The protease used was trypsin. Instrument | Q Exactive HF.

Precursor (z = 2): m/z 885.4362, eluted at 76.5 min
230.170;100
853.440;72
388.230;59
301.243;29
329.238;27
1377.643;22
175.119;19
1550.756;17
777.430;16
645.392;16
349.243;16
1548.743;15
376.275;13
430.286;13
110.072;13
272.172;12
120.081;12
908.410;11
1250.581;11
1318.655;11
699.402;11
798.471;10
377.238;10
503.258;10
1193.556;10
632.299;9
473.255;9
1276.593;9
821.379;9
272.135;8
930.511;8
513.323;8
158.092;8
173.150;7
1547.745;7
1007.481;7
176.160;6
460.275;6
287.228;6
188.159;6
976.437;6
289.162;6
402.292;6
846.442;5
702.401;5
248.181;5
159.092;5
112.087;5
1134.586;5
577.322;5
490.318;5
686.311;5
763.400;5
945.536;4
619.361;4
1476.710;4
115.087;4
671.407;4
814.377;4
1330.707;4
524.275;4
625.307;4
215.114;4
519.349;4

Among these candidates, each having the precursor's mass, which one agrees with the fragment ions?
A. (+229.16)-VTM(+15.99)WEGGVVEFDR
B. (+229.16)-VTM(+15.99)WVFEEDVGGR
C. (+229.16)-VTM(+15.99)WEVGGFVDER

Option B. The b and y ion matches total 7 for A, 12 for B and 7 for C.

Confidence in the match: firm
Matched peaks:
m/z 230.170: whole tag
m/z 853.440: precursor-CH4SO++
m/z 388.230: y4
m/z 301.243: a1
m/z 329.238: b1
m/z 1377.643: y12-CH4SO
m/z 175.119: y1
m/z 430.286: b2
m/z 120.081: Imm-F
m/z 908.410: y8
m/z 1318.655: b9-CH4SO
m/z 699.402: b4-CH4SO
m/z 798.471: b5-CH4SO
m/z 503.258: y5
m/z 1193.556: y10
m/z 632.299: y6
m/z 1276.593: y11-CH4SO
m/z 272.135: y3-NH3
m/z 513.323: b3-CH4SO
m/z 158.092: y1-NH3
m/z 1007.481: y9
m/z 289.162: y3
m/z 402.292: a2
m/z 159.092: Imm-W
m/z 112.087: Imm-R-NH3
m/z 577.322: b3
m/z 763.400: b4
m/z 945.536: b6-CH4SO
m/z 215.114: y2-NH3